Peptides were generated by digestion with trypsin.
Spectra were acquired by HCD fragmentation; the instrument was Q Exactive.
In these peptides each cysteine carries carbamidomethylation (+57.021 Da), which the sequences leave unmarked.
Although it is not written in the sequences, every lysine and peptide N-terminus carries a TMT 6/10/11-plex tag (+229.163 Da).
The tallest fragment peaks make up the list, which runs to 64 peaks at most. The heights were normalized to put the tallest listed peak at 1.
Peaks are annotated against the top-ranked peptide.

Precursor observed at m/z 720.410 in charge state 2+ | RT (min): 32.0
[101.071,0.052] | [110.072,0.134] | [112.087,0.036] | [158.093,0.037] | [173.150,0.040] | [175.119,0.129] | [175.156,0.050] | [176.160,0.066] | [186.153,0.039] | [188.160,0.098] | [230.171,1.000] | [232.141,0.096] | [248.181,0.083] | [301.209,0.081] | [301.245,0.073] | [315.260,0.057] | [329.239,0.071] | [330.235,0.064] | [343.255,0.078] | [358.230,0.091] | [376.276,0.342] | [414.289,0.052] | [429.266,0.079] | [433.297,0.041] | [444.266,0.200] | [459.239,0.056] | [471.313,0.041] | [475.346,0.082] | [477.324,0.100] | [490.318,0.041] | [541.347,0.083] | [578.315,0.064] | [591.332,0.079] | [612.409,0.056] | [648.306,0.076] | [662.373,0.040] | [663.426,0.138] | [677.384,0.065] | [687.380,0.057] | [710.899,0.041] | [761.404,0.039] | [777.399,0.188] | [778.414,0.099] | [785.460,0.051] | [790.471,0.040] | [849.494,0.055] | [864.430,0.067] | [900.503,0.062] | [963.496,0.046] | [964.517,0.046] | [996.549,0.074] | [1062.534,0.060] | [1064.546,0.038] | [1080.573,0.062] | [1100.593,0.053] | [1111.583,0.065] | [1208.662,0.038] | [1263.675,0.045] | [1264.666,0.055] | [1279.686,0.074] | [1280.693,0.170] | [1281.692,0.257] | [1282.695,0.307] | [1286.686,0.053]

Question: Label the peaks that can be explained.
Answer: 376.28 = y1+; 477.32 = y2+; 663.43 = y4+; 849.49 = y6+; 996.55 = y7+; 1111.58 = y8+; 329.24 = b1+; 444.27 = b2+; 591.33 = b3+; 662.37 = b4+; 777.40 = b5+; 864.43 = b6+; 963.50 = b7+; 1064.55 = b8+; 301.25 = a1+; 230.17 = cleaved tag

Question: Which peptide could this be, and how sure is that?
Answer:
1. VDFADSVTK | confident

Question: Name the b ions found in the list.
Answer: b1, b2, b3, b4, b5, b6, b7 and b8.